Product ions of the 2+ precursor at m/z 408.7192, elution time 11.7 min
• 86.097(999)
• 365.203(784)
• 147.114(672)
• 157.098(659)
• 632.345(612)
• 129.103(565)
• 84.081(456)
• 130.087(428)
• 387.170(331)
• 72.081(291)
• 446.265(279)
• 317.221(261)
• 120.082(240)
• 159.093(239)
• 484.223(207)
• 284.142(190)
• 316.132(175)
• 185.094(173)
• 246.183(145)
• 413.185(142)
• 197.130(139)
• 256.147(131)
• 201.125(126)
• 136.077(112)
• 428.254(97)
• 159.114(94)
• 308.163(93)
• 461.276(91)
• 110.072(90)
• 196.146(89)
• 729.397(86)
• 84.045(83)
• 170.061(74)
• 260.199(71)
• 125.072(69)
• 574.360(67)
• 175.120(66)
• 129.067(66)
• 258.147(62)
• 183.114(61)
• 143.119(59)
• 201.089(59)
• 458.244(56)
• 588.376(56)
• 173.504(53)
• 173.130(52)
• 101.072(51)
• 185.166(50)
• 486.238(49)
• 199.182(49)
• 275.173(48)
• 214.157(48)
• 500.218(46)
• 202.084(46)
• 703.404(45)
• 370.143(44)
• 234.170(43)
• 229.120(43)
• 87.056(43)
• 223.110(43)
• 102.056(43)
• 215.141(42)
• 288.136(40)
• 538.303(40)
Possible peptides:
1) SPWEAVK, probability 0.99
Formula: C38H57N9O11
Theoretical neutral mass: 815.4178 Da
Matched intensity: 68%
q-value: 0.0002
Protein: Histidine--tRNA ligase, mitochondrial (HTS1, P07263)
Residues: 243-249
Species: Saccharomyces cerevisiae
Neutral mass: 815.424 Da
Residues whose order the peaks leave open: none
Ions assigned:
• 86.097(999) (?)
• 365.203(784) (y6++)
• 147.114(672) (y1+)
• 157.098(659) (a2+)
• 632.345(612) (y5+)
• 129.103(565) (y1-H2O+)
• 84.081(456) (imm K-NH3)
• 130.087(428) (y1-NH3+)
• 387.170(331) (int. WEA)
• 72.081(291) (imm V)
• 446.265(279) (y4+)
• 317.221(261) (y3+)
• 120.082(240) (?)
• 159.093(239) (imm W)
• 484.223(207) (int. PWEA)
• 284.142(190) (int. PW)
• 316.132(175) (int. WE)
• 185.094(173) (b2+)
• 246.183(145) (y2+)
• 413.185(142) (int. PWE)
• 197.130(139) (?)
• 256.147(131) (int. PW-CO)
• 201.125(126) (?)
• 136.077(112) (?)
• 428.254(97) (y4-H2O+)
• 159.114(94) (?)
• 308.163(93) (y5-NH3++)
• 461.276(91) (?)
• 110.072(90) (?)
• 196.146(89) (?)
• 729.397(86) (y6+)
• 84.045(83) (imm E-H2O)
• 170.061(74) (?)
• 260.199(71) (?)
• 125.072(69) (?)
• 574.360(67) (?)
• 175.120(66) (?)
• 129.067(66) (?)
• 258.147(62) (?)
• 183.114(61) (?)
• 143.119(59) (?)
• 201.089(59) (int. EA)
• 458.244(56) (?)
• 588.376(56) (?)
• 173.504(53) (?)
• 173.130(52) (?)
• 101.072(51) (?)
• 185.166(50) (?)
• 486.238(49) (int. WEAV)
• 199.182(49) (?)
• 275.173(48) (?)
• 214.157(48) (?)
• 500.218(46) (b4+)
• 202.084(46) (?)
• 703.404(45) (?)
• 370.143(44) (?)
• 234.170(43) (?)
• 229.120(43) (?)
• 87.056(43) (?)
• 223.110(43) (?)
• 102.056(43) (imm E)
• 215.141(42) (?)
• 288.136(40) (int. WE-CO)
• 538.303(40) (?)

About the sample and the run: Biological source: Saccharomyces cerevisiae. The sample: method: nano C18 LC, Orbitrap Fusion DDA, label-free. Enzymatic digestion was performed using trypsin. Fragmentation was done with HCD.